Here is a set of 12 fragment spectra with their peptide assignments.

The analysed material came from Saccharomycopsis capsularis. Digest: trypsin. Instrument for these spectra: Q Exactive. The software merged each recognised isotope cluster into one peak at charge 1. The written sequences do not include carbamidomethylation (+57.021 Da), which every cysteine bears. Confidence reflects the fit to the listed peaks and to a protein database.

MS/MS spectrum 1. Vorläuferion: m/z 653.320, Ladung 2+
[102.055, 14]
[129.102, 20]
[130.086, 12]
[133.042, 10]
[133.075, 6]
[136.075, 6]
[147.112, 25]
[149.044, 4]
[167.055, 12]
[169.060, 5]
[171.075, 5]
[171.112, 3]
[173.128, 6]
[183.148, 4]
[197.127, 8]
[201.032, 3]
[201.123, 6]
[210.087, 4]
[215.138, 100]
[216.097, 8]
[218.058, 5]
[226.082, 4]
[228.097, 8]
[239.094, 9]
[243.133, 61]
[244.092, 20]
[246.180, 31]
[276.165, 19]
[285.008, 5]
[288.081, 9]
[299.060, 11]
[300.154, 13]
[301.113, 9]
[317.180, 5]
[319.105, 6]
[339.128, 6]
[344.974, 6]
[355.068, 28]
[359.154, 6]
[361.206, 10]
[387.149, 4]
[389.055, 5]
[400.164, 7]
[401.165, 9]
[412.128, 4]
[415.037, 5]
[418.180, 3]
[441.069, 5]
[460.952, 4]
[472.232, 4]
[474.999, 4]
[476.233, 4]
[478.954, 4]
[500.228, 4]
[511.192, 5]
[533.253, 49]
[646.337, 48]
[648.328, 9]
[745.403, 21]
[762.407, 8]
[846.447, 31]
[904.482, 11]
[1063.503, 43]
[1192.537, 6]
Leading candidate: LEGCTVLGDDVK
Match probability: 0.99
Next best: none close
Annotation:
102.055 imm(E)
129.102 y1-H2O
130.086 y1-NH3
133.042 imm(C(cam))
147.112 y1
171.112 LG internal
173.128 TV-CO internal
201.123 TV internal
215.138 a2
218.058 GC internal
243.133 b2
246.180 y2
288.081 GDD internal
300.154 b3
319.105 GCT internal
361.206 y3
387.149 GDDV internal
401.165 LGDD internal
476.233 y4
533.253 y5
646.337 y6
745.403 y7
846.447 y8
1063.503 y10
1192.537 y11

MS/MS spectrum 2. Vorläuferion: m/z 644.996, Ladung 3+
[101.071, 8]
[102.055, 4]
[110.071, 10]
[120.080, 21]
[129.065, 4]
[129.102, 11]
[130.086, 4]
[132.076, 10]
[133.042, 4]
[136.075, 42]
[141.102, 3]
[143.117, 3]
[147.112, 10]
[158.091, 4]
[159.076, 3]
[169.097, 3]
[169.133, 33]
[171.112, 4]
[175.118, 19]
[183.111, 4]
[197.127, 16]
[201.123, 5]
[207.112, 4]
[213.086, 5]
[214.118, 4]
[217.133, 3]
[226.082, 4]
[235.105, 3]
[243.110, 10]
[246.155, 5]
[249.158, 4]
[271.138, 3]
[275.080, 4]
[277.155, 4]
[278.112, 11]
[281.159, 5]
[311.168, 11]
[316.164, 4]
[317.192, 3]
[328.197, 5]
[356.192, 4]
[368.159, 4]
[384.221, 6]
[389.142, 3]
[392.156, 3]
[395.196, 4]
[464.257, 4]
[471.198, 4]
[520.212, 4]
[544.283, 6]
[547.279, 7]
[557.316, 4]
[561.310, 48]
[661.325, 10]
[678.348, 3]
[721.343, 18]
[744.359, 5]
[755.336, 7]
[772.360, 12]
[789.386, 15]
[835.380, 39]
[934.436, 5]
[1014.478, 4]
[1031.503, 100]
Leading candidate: LGVNYNQIPVNCPFAAR
Match probability: 0.99
Next best: none close
Annotation:
101.071 imm(Q)
120.080 imm(F)
133.042 imm(C(cam))
136.075 imm(Y)
143.117 a2
158.091 y1-NH3
169.133 PV-CO internal
171.112 b2
175.118 y1
197.127 PV internal
214.118 VN internal
246.155 y2
271.138 GVN internal
275.080 NC internal
278.112 NY internal
281.159 y5++
311.168 PVN internal
316.164 PFA internal
317.192 y3
356.192 NQI internal
384.221 b4
392.156 NYN internal
464.257 y4
471.198 PVNC internal
520.212 NYNQ internal
544.283 y5-NH3
547.279 b5
561.310 y5
661.325 b6
721.343 y6
772.360 b7-NH3
789.386 b7
835.380 y7
1014.478 y9-NH3
1031.503 y9

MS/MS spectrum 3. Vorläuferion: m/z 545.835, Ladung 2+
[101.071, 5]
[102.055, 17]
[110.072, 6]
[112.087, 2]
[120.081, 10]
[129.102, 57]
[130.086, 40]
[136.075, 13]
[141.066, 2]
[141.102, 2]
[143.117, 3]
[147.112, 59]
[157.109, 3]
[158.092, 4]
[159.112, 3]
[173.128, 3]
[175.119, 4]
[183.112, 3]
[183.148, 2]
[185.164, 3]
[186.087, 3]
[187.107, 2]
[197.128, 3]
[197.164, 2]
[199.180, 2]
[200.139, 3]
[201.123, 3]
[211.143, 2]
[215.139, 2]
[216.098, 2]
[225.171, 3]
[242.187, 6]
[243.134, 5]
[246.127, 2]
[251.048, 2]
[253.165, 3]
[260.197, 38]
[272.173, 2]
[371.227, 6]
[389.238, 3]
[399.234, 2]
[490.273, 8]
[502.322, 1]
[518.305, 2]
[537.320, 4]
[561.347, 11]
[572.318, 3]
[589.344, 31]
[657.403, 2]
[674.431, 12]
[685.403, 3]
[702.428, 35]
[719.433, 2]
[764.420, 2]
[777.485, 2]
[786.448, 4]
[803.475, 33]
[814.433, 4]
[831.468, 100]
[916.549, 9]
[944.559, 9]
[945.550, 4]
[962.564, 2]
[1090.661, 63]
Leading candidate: RLYGVLELK
Match probability: 0.99
Next best: none close
Annotation:
102.055 imm(E)
112.087 imm(R-NH3)
129.102 y1-H2O
130.086 y1-NH3
136.075 imm(Y)
147.112 y1
215.139 LE-CO internal
242.187 y2-H2O
243.134 LE internal
253.165 b2-NH3
260.197 y2
371.227 y3-H2O
389.238 y3
490.273 b4
502.322 y4
537.320 p-NH3++
561.347 a5
572.318 b5-NH3
589.344 b5
674.431 a6
685.403 b6-NH3
702.428 b6
803.475 a7
831.468 b7
916.549 y8-H2O
944.559 b8
1090.661 p

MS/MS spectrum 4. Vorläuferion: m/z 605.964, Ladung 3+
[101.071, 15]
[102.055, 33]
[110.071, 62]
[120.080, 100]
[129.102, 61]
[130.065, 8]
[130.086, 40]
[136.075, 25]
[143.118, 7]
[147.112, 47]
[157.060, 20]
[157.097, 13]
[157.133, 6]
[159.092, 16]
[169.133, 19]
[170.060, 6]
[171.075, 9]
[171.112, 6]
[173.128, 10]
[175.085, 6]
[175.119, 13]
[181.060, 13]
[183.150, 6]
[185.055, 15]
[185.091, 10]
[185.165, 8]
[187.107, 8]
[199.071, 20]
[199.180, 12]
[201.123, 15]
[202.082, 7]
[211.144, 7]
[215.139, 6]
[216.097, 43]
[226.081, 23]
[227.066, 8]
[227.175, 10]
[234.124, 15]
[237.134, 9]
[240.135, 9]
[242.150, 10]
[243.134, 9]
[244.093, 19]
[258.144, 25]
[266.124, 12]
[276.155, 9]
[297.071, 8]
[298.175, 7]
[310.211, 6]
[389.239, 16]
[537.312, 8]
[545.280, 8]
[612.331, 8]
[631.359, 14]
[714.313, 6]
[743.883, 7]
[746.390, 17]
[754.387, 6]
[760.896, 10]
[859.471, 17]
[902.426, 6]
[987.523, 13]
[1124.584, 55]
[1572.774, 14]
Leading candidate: NESDFVHQLDLELEK
Match probability: 0.99
Next best: none close
Annotation:
101.071 imm(Q)
102.055 imm(E)
110.071 imm(H)
120.080 imm(F)
129.102 y1-H2O
130.065 y2-NH3++
130.086 y1-NH3
147.112 y1
215.139 LE-CO internal
216.097 a2
226.081 b2-H2O
227.066 b2-NH3
237.134 VH internal
242.150 QL internal
243.134 LE internal
244.093 b2
258.144 y2-H2O
266.124 HQ internal
276.155 y2
389.239 y3
612.331 y10++
631.359 y5
714.313 b12++
746.390 y6
859.471 y7
987.523 y8
1124.584 y9
1572.774 y13

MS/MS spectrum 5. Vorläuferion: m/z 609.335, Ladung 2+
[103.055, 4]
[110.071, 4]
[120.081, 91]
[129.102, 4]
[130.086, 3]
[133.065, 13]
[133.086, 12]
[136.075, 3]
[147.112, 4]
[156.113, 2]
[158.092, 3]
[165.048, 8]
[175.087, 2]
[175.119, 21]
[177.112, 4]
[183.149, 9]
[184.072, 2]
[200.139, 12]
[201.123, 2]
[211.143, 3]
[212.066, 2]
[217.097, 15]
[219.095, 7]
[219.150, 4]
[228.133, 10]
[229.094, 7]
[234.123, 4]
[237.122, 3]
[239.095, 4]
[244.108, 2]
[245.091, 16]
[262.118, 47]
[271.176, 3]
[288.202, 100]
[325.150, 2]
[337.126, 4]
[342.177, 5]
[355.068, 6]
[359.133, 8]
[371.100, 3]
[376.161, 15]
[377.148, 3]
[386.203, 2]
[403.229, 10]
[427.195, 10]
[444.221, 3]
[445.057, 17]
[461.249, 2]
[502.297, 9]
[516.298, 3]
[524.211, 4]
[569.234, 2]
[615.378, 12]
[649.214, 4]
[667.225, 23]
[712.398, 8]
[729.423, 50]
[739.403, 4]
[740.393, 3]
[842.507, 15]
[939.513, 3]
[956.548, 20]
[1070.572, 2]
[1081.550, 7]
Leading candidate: FNNINLVDIR
Match probability: 0.99
Next best: none close
Annotation:
120.081 imm(F)
158.092 y1-NH3
175.119 y1
200.139 NI-CO internal
228.133 NI internal
229.094 NN internal
234.123 a2
244.108 b2-H2O
245.091 b2-NH3
262.118 b2
271.176 y2-NH3
288.202 y2
342.177 NNI internal
359.133 b3-NH3
376.161 b3
386.203 y3-NH3
403.229 y3
502.297 y4
615.378 y5
712.398 y6-NH3
729.423 y6
842.507 y7
956.548 y8

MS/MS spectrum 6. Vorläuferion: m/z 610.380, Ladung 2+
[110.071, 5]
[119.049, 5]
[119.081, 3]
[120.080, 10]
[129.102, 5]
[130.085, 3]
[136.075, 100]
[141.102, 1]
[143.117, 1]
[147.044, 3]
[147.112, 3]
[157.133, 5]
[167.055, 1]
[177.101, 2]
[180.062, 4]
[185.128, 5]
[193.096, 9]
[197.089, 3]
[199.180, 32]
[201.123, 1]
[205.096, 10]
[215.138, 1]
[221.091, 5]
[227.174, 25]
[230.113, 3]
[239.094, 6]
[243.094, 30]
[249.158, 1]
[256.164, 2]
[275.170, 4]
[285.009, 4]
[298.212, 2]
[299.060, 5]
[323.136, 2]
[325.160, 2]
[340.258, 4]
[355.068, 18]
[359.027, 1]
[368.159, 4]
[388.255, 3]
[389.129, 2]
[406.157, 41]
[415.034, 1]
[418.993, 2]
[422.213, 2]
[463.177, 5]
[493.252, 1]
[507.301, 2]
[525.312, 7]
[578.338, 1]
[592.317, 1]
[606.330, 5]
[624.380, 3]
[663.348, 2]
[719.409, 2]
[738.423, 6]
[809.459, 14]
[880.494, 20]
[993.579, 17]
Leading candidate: LLLAANVHLGAK
Match probability: 0.99
Next best: none close
Annotation:
110.071 imm(H)
129.102 y1-H2O
130.085 y1-NH3
147.112 y1
199.180 a2
201.123 y2-NH3
227.174 b2
256.164 LAA internal
275.170 y3
298.212 LLA internal
340.258 b3
388.255 y4
422.213 ANVH internal
525.312 y5
624.380 y6
738.423 y7
809.459 y8
880.494 y9
993.579 y10

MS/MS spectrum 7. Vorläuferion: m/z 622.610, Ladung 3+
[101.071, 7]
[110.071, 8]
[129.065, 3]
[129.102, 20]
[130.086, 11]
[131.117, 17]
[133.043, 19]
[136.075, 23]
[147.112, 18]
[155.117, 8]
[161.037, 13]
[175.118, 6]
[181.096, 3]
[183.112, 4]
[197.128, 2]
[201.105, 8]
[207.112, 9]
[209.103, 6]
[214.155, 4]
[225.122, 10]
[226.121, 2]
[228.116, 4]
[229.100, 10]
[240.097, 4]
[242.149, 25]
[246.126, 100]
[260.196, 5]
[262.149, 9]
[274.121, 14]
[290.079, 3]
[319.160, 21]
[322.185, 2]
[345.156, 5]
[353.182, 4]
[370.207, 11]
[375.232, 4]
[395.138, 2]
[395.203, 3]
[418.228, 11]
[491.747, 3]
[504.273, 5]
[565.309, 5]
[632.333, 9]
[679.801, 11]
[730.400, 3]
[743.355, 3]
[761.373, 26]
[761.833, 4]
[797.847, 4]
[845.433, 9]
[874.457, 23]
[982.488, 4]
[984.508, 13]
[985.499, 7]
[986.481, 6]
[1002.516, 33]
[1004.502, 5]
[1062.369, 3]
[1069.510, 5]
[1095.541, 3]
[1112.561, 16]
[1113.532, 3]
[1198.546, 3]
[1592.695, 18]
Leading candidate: CIAYCESHDQALVGDK
Match probability: 0.99
Next best: none close
Annotation:
101.071 imm(Q)
110.071 imm(H)
129.102 y1-H2O
130.086 y1-NH3
133.043 a1
136.075 imm(Y)
147.112 y1
201.105 y4-NH3++
246.126 a2
274.121 b2
290.079 CE internal
319.160 y3
345.156 b3
395.138 AYC internal
418.228 y4
491.747 y9++
679.801 y12++
730.400 y7
845.433 y8
982.488 y9
1592.695 y14

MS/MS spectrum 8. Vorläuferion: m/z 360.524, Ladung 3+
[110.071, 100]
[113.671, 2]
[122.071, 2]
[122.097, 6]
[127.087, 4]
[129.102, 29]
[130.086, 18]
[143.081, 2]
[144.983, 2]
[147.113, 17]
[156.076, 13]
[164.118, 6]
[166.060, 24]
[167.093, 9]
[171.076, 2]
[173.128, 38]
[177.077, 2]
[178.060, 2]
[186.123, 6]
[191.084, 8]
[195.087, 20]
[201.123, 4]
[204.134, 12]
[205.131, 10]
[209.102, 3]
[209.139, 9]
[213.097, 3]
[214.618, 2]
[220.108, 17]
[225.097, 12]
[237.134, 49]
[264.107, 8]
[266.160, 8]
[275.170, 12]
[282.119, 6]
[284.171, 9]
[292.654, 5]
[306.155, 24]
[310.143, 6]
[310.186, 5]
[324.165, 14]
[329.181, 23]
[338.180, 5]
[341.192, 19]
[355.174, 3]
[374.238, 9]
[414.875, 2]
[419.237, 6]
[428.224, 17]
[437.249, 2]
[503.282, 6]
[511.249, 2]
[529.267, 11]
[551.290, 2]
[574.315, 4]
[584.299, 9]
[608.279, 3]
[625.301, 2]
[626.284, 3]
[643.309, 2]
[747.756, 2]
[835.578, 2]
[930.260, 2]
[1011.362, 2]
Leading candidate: VHSINTSGHK
Match probability: 0.99
Next best: none close
Annotation:
110.071 imm(H)
129.102 y1-H2O
130.086 y1-NH3
147.113 y1
167.093 GH-CO internal
173.128 SI-CO internal
195.087 GH internal
201.123 SI internal
209.139 a2
214.618 y4++
225.097 HS internal
237.134 b2
264.107 SGH-H2O internal
266.160 y2-H2O
282.119 SGH internal
284.171 y2
306.155 b3-H2O
324.165 b3
329.181 INT internal
338.180 HSI internal
341.192 y3
419.237 b4-H2O
428.224 y4
437.249 b4
529.267 y5
551.290 b5
625.301 y6-H2O
626.284 y6-NH3
643.309 y6

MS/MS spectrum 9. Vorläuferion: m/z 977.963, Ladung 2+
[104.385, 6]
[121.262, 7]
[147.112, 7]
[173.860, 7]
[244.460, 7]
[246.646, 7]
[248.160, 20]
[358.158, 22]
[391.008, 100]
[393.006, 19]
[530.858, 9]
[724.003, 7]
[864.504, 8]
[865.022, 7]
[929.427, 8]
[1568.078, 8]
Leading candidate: LEDVSITHMTFGNDFTK
Match probability: 0.90
Next best: none close
Annotation:
147.112 y1
248.160 y2
358.158 b3
929.427 y8

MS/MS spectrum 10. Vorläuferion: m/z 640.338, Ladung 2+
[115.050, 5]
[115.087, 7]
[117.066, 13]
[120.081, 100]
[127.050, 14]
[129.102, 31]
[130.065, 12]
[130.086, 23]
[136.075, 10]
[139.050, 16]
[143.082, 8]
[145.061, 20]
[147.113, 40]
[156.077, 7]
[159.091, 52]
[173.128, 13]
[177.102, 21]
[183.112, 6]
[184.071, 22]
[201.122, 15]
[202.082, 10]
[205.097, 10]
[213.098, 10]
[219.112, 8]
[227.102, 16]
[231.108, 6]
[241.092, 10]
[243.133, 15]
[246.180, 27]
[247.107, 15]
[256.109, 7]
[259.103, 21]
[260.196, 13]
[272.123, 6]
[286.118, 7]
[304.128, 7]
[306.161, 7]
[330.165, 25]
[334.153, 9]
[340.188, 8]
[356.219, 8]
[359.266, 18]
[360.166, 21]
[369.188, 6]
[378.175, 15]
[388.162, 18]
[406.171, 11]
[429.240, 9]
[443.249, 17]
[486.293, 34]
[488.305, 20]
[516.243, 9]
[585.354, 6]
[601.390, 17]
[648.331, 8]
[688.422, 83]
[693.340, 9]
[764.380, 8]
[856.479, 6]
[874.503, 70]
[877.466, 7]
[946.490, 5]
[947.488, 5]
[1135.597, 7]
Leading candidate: GSGGFWSLELVK
Match probability: 0.99
Next best: none close
Annotation:
115.050 GG internal
117.066 a2
120.081 imm(F)
127.050 b2-H2O
129.102 y1-H2O
130.086 y1-NH3
145.061 b2
147.113 y1
159.091 imm(W)
173.128 SL-CO internal
177.102 GF-CO internal
183.112 SL-H2O internal
184.071 b3-H2O
201.122 SL internal
202.082 b3
205.097 GF internal
231.108 a4
241.092 b4-H2O
243.133 LE internal
246.180 y2
259.103 b4
306.161 FW-CO internal
330.165 SLE internal
334.153 FW internal
356.219 LEL internal
359.266 y3
378.175 a5
388.162 b5-H2O
406.171 b5
429.240 y7-NH3++
443.249 SLEL internal
488.305 y4
516.243 WSLE internal
601.390 y5
688.422 y6
874.503 y7

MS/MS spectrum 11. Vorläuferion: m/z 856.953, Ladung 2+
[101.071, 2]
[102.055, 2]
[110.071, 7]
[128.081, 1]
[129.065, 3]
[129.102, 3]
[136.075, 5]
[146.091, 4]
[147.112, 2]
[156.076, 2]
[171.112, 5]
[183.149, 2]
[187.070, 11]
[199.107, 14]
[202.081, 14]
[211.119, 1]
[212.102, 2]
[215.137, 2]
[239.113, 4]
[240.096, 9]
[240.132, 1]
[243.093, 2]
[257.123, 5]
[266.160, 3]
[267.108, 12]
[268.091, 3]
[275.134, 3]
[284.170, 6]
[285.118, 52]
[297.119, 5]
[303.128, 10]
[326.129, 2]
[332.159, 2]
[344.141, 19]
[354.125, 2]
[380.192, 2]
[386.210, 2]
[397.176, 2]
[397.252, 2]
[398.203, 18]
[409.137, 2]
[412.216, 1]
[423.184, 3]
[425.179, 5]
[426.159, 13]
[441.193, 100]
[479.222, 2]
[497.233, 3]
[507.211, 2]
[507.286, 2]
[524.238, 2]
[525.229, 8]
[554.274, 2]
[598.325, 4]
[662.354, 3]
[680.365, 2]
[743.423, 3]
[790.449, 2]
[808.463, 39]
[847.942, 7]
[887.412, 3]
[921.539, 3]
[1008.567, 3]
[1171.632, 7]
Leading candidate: QQGEVYSIPIGGSIHK
Match probability: 0.99
Next best: none close
Annotation:
101.071 a1
102.055 imm(E)
110.071 imm(H)
129.102 y1-H2O
136.075 imm(Y)
147.112 y1
202.081 GGS internal
239.113 b2-H2O
240.096 b2-NH3
257.123 b2
266.160 y2-H2O
284.170 y2
297.119 b3-NH3
397.252 y3
412.216 PIGGS internal
425.179 b4-H2O
426.159 b4-NH3
524.238 b5-H2O
525.229 b5-NH3
598.325 y6
790.449 y8-H2O
808.463 y8
847.942 p-H2O++
887.412 b8-H2O
921.539 y9
1008.567 y10
1171.632 y11

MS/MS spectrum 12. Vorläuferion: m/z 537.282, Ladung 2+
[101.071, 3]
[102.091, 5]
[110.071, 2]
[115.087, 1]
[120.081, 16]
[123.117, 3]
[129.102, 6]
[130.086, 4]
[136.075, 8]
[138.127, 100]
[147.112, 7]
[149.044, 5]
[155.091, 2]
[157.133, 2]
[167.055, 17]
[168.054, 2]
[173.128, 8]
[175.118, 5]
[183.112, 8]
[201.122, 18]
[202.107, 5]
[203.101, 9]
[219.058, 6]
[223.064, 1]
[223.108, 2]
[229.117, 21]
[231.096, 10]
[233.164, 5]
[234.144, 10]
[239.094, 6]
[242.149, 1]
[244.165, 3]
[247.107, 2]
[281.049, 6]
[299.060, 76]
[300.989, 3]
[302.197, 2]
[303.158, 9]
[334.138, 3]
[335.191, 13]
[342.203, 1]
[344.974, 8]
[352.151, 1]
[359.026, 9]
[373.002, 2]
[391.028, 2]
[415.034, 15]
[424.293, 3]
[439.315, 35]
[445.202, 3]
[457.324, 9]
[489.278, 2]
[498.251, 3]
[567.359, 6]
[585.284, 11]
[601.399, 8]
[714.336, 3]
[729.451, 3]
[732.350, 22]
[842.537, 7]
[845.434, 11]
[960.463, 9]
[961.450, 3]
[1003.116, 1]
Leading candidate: IDIFSYTSK
Match probability: 0.99
Next best: none close
Annotation:
120.081 imm(F)
129.102 y1-H2O
130.086 y1-NH3
136.075 imm(Y)
147.112 y1
201.122 a2
229.117 b2
234.144 y2
334.138 SYT-H2O internal
335.191 y3
342.203 b3
352.151 SYT internal
489.278 b4
498.251 y4
585.284 y5
714.336 y6-H2O
732.350 y6
845.434 y7
960.463 y8